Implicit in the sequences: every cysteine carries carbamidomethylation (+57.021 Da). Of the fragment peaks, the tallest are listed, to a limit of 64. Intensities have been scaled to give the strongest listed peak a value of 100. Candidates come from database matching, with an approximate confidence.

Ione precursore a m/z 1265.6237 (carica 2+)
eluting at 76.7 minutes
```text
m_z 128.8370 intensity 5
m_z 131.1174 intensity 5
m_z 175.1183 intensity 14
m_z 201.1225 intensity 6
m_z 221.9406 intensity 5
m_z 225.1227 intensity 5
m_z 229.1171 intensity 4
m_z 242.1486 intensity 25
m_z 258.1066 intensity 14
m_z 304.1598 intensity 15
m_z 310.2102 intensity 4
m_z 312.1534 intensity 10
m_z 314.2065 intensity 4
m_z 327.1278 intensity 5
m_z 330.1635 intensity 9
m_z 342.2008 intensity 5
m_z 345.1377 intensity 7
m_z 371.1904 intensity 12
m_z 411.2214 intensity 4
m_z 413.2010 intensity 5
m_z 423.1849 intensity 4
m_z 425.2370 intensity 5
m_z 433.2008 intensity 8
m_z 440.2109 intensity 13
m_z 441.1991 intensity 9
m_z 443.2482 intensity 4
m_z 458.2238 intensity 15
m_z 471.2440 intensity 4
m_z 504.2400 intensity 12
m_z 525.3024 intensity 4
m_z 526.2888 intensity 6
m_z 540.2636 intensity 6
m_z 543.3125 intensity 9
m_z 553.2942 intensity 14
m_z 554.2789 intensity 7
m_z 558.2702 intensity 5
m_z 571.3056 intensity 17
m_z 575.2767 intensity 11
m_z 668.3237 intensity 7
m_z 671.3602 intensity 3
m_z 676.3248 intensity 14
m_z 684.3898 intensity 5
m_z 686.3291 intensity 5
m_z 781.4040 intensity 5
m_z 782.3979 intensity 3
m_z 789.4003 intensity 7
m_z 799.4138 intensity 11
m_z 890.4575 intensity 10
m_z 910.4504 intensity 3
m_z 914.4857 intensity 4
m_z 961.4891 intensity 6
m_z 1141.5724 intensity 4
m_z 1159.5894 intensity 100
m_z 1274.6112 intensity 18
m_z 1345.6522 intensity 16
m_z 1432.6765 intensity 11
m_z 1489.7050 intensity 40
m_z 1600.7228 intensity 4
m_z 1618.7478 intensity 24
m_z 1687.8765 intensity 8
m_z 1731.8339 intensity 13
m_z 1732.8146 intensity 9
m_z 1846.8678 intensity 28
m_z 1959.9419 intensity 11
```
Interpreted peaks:
m/z 175.12: y1
m/z 304.16: y2
m/z 433.20: y3
m/z 504.24: y4
m/z 575.28: y5
m/z 676.32: y6
m/z 789.40: y7
m/z 890.46: y8
m/z 961.49: y9
m/z 1159.59: y11
m/z 1274.61: y12
m/z 1345.65: y13
m/z 1432.68: y14
m/z 1489.71: y15
m/z 1618.75: y16
m/z 1731.83: y17
m/z 1846.87: y18
m/z 1959.94: y19
m/z 242.15: b2
m/z 371.19: b3
m/z 458.22: b4
m/z 571.31: b5
m/z 684.39: b6
m/z 799.41: b7
m/z 1141.57: y11-H2O
m/z 1600.72: y16-H2O
m/z 225.12: b2-NH3
m/z 440.21: b4-H2O
m/z 441.20: b4-NH3
m/z 553.29: b5-H2O
m/z 554.28: b5-NH3
m/z 781.40: b7-H2O
m/z 782.40: b7-NH3
m/z 543.31: a5
m/z 201.12: internal SL
m/z 229.12: internal ID
m/z 258.11: internal QE
m/z 312.15: internal ESL-H2O
m/z 314.21: internal SLI
m/z 327.13: internal QES-H2O
m/z 330.16: internal ESL
m/z 342.20: internal LID
m/z 345.14: internal QES
m/z 443.25: internal ESLI
m/z 471.24: internal IDLE
Matches:
1) IQESLIDLEGSADPTATLTAAEER (0.99)
Formula: C106H176N28O43
Precursor error: -4.6 ppm
Share of listed intensity explained: 86%
Bonds covered: 21 of 23
Protein: Syndetin (Vps50, Q8CI71)
Residues: 679-702
Organism: Mus musculus
Stretches of unproven order: I1-Q2, P14-T15

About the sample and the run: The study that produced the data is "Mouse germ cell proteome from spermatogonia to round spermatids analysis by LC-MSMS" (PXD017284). organism=Mus musculus. Recorded for this sample: material: male germ cells; fraction: fraction 1. The protease here was trypsin. Mass spectrometer Q Exactive HF, fragmentation HCD.